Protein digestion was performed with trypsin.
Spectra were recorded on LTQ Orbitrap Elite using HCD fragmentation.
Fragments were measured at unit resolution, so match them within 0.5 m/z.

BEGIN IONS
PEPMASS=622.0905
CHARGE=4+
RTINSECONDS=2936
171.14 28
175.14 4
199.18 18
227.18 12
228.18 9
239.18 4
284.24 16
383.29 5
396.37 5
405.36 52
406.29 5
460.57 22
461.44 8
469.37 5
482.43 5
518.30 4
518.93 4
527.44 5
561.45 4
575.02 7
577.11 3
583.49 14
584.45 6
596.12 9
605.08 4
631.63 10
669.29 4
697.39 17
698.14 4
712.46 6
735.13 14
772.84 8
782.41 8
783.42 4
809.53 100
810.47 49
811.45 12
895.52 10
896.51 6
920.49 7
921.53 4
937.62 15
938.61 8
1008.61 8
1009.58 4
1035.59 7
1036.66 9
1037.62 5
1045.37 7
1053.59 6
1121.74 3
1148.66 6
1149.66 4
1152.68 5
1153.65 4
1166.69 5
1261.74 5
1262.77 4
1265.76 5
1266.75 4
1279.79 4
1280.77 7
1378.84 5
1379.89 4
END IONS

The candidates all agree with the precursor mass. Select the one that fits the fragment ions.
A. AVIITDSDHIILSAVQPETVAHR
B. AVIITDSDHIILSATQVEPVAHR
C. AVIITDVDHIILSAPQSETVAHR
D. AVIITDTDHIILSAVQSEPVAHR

A fits best. A count of matched b and y ions gives 19 for A, 13 for B, 12 for C and 11 for D.

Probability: 99%
Interpreted peaks: {"175.14": "y1", "383.29": "y3", "482.43": "y4", "583.49": "y5", "712.46": "y6", "809.53": "y7", "405.36": "y7++", "937.62": "y8", "469.37": "y8++", "1036.66": "y9", "518.93": "y9++", "596.12": "y16+++", "1045.37": "y19++", "697.39": "y19+++", "735.13": "y20+++", "772.84": "y21+++", "171.14": "b2", "284.24": "b3", "199.18": "b4++", "1378.84": "b13", "584.45": "y5 13C", "810.47": "y7 13C", "938.61": "y8 13C", "1379.89": "b13 13C"}